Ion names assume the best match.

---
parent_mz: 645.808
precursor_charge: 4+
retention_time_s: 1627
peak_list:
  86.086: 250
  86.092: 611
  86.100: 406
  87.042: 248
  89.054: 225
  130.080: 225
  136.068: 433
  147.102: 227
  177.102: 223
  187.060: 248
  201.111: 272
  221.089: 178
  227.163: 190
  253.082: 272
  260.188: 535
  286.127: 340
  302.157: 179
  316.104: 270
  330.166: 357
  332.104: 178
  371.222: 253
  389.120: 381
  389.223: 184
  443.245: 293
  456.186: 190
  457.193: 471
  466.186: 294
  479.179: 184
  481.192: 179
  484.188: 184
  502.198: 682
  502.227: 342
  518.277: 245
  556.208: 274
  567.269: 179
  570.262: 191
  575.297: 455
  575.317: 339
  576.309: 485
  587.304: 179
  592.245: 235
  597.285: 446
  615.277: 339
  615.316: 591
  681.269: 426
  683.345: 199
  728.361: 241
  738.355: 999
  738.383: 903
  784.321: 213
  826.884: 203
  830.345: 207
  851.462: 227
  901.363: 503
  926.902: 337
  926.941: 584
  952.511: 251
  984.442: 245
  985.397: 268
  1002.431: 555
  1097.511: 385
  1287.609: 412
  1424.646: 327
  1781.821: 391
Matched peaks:
518.277  y4
575.297  y5 +G
738.355  y6 +Y
851.462  y7 +I
952.511  y8 +T
1424.646  y11 +H[Carbamidomethyl]DY
826.884  y13++ +VE
1781.821  y14 +E
926.941  y15++ +A
1097.511  y18++ +DLI
728.361  b7
371.222  y3-H2O
597.285  b6-H2O
332.104  int DTD
443.245  int TDLI
Peptide: LGDTDLIAEVEH[Carbamidomethyl]DYTIYGEELK - 0.40 / LGDTDLIAEVEHD[Carbamidomethyl]YTIYGEELK - 0.30 / anything else - 0.30
The fragments leave the site open.
Observed mass: 2579.203 Da

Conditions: The sample: organism: Helicobacter pylori. Protease: trypsin.